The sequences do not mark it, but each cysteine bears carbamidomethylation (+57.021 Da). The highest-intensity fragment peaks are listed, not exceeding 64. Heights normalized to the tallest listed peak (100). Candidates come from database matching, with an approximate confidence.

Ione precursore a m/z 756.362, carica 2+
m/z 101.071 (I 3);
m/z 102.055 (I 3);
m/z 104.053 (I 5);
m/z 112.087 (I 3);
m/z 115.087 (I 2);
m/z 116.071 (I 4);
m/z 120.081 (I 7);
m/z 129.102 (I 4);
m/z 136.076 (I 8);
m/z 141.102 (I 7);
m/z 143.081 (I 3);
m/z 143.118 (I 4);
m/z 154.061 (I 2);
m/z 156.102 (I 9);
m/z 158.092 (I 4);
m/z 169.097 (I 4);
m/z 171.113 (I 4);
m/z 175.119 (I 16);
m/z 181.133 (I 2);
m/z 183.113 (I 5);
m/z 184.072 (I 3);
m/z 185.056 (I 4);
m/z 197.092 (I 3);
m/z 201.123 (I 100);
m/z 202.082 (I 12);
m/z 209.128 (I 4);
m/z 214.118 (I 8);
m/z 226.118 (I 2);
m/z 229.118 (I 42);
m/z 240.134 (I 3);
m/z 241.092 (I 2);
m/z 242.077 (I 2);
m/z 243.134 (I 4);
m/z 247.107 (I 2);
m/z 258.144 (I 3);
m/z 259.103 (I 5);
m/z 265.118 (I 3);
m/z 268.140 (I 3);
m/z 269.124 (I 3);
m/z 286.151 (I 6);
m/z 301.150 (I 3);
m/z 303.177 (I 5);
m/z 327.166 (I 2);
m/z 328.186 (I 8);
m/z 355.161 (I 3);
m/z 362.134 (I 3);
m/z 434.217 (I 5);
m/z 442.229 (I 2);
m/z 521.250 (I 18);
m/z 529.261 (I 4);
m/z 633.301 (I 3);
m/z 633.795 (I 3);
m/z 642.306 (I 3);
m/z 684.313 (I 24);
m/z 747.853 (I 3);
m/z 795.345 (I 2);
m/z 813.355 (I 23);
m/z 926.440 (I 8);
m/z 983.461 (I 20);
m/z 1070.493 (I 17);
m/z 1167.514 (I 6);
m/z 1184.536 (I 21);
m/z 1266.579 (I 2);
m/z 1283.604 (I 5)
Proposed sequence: DIVNSGLEYSMQR (99%)
Molecular formula: C63H102N18O23S
Theoretical neutral mass: 1510.7086 Da
From protein: glutamate dehydrogenase [NAD(P)(+)] (bma-gdh-1.1, A0A0K0JSW1)
Protein positions: 489-501
Precursor neutral mass: 1510.709 Da
Marked peaks: 201.12 is a2, 229.12 is b2, 684.31 is y5, 813.36 is y6, 1184.54 is y10, 983.46 is y8, 521.25 is y4, 1070.49 is y9, 175.12 is y1, 202.08 is int(NS), 136.08 is immonium Y, 926.44 is y7, 214.12 is int(VN), 328.19 is b3, 286.15 is y2-NH3, 1167.51 is y10-NH3, 1283.60 is y11, 259.10 is int(NSG), 434.22 is y3, 104.05 is immonium M, 303.18 is y2, 243.13 is int(LE), 143.12 is int(GL-CO), 158.09 is y1-NH3, 171.11 is int(GL), 529.26 is b5, 101.07 is immonium Q, 633.80 is y11-NH3²⁺, 642.31 is y11²⁺, 240.13 is int(SGL-H2O), 184.07 is int(NS-H2O), 258.14 is int(SGL), 301.15 is int(VNS), 102.06 is immonium E, 633.30 is y11-H2O²⁺, 747.85 is p-NH3²⁺, 112.09 is immonium R-NH3, 795.35 is y6-H2O, 442.23 is b4, 241.09 is int(NSG-H2O), 1266.58 is y11-NH3

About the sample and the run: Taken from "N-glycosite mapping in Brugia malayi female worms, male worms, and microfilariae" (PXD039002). The specimen is from Brugia malayi. Conditions of this sample: material: microfilariae; time: microfilariae; treatment: PNGase F deglycosylation in 18O water; extract: total tryptic peptides (no enrichment). Digestion protease: trypsin. Note that the data were acquired on Q Exactive with HCD fragmentation.